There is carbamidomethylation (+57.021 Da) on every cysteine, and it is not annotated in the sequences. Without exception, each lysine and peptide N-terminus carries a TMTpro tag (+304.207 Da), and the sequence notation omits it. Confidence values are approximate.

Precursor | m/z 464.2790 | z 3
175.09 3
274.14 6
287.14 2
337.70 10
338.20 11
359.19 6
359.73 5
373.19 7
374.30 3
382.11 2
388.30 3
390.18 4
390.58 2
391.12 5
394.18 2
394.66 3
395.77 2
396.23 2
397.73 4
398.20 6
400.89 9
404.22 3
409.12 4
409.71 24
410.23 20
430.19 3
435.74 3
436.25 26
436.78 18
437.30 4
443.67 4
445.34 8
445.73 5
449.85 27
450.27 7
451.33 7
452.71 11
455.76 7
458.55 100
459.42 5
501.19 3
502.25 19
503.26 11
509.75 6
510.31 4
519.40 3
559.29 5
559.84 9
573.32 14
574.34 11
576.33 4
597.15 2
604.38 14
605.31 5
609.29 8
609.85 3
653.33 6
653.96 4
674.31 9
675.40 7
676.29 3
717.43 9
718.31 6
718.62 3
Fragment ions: [(175.09, "y1"), (274.14, "y2"), (373.19, "y3"), (502.25, "y4"), (573.32, "y5"), (287.14, "y5²⁺"), (674.31, "y6"), (337.70, "y6²⁺"), (394.18, "y7²⁺"), (604.38, "b3"), (717.43, "b4"), (409.71, "b5²⁺"), (445.34, "b6²⁺"), (449.85, "y8-H2O²⁺"), (400.89, "b5-H2O²⁺"), (436.25, "b6-H2O²⁺"), (576.33, "a3"), (605.31, "b3 13C")]
Shortlist: {"IGELTAEVVR": 0.99}
Mods: only the fixed ones
Molecular formula: C55[13C]7H108N14[15N]2O19
Mass error: -0.0 ppm
Explained intensity: 36%
Bonds covered: 7 of 9
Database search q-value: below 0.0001
Precursor neutral mass: 1389.815 Da
Stretches of unproven order: I1-E3

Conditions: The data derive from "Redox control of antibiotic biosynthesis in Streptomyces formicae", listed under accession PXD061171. The sample analysed here came from Streptomyces formicae. Conditions of this sample: material: whole-cell biomass; medium: SFM agar; time: 5 days growth. Enzyme used for proteolysis: trypsin. Tandem mass spectra were obtained on Orbitrap Eclipse by means of CID fragmentation. Fragments were measured at unit resolution, so match them within 0.5 m/z.